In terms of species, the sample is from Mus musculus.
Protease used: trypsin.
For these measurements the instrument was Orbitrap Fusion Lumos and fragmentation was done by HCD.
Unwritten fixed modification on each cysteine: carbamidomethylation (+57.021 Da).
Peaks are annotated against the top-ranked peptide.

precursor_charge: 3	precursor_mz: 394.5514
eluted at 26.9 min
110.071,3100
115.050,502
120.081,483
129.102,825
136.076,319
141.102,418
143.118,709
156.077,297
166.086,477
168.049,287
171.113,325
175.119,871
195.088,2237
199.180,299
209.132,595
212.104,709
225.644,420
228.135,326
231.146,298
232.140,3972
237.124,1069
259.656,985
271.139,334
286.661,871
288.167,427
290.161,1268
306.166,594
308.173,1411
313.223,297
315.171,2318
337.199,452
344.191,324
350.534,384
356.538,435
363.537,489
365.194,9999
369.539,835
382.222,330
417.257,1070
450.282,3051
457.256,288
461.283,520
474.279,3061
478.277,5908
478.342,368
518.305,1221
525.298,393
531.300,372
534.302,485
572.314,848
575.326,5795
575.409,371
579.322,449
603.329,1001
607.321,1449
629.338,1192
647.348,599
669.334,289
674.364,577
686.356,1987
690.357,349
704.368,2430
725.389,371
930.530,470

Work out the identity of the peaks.
110.071 = immonium H, 143.118 = internal-GL-CO, 171.113 = internal-GL, 175.119 = y1, 195.088 = b2, 228.135 = internal-GLG, 232.140 = y2, 288.167 = y4++, 290.161 = b3-H2O, 308.173 = b3, 337.199 = a4, 344.191 = internal-TK(gg), 365.194 = b4, 450.282 = a5, 457.256 = y3-NH3, 474.279 = y3, 478.277 = b5, 575.326 = y4, 579.322 = a6, 607.321 = b6, 686.356 = y5-H2O, 690.357 = b7-H2O, 704.368 = y5

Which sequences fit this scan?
{"HGLGIETK(gg)GR": "99%"}

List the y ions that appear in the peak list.
y1, y2, y3, y4 and y5.

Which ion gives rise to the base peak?
m/z 365.194 is b4: the first 4 residues (HGLG), charge 1+.

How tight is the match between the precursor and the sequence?
Using the theoretical m/z of 394.5510, one obtains an error of +0.9 ppm.